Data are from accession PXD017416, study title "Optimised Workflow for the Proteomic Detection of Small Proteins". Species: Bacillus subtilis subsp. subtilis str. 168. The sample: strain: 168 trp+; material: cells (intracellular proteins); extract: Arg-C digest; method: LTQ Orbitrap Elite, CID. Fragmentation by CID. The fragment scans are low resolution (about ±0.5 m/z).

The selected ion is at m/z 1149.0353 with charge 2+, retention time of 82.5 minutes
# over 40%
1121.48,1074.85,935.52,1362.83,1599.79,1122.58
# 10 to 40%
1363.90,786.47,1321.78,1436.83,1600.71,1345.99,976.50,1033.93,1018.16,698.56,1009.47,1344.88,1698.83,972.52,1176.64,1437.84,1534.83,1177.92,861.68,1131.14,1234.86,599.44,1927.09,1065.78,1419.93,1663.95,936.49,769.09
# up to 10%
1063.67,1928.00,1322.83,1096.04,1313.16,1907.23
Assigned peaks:
b6: 599.44
b7: 698.56
b8: 861.68
y8: 935.52
y8 isotope: 936.49
b9: 976.50
b10: 1063.67
y9: 1121.48
y9 isotope: 1122.58
b11: 1176.64
y10: 1234.86
y11: 1321.78
y11 isotope: 1322.83
b12-H2O: 1344.88
b12: 1362.83
b12 isotope: 1363.90
b13: 1419.93
y12: 1436.83
y12 isotope: 1437.84
b14: 1534.83
y13: 1599.79
y13 isotope: 1600.71
b15: 1663.95
y14: 1698.83
b17: 1907.23
y16: 1927.09
y16 isotope: 1928.00
Match: ASLVDIVYDSIWGDEENQLM
Estimated probability: 99%
PTMs: none
Matched intensity: 73%
Bonds covered: 12 of 19
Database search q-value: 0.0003
Protein match: Glycine betaine/carnitine/choline transport ATP-binding protein OpuCA (opuCA, O34992)
Protein's organism: Bacillus subtilis
Observed mass: 2296.056 Da
Termini: one end was not made by the enzyme